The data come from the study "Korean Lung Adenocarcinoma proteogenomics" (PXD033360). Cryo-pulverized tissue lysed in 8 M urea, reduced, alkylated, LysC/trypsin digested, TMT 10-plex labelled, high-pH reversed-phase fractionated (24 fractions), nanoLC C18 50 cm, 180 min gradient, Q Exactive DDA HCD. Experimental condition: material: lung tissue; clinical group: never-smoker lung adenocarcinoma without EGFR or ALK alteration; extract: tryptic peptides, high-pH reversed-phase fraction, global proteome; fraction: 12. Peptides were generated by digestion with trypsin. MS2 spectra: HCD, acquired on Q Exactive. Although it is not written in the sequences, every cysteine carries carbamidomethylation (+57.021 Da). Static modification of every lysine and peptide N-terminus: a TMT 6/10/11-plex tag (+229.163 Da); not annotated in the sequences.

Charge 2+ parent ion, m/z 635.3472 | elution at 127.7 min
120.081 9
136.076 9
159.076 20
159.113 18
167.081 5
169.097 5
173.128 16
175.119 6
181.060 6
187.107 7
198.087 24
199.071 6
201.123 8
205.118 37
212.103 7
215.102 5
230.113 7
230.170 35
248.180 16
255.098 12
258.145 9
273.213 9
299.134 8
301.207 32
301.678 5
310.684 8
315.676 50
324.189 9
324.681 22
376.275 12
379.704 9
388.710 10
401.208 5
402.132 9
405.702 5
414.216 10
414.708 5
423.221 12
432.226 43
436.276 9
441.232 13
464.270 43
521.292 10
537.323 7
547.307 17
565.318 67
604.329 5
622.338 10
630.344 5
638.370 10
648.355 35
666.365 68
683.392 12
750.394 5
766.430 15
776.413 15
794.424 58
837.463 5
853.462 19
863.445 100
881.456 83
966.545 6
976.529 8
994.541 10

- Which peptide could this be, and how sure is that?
  1) AYTTQSLASV, 99%

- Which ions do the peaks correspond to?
  205.118 y2; 604.329 y6; 301.207 b1; 464.270 b2; 565.318 b3; 666.365 b4; 794.424 b5; 881.456 b6; 994.541 b7; 187.107 y2-H2O; 258.145 y3-H2O; 547.307 b3-H2O; 648.355 b4-H2O; 776.413 b5-H2O; 863.445 b6-H2O; 976.529 b7-H2O; 273.213 a1; 436.276 a2; 537.323 a3; 638.370 a4; 766.430 a5; 853.462 a6; 966.545 a7; 159.076 AS internal; 173.128 SL-CO internal; 201.123 SL internal; 212.103 TQ-H2O internal; 230.113 TQ internal; 136.076 imm. Y; 230.170 tag ion

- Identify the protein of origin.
  Abl interactor 1 (ABI1, Q8IZP0), residues 52 to 61 (other genes whose proteins hold it: 1).

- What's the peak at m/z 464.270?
  What appears at m/z 464.270 is b2, namely the first 2 residues (AY), charge 1+.

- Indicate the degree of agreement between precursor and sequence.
  By calculation the m/z is 635.3480, which means an error of -1.3 ppm.

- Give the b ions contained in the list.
  b1, b2, b3, b4, b5, b6 and b7.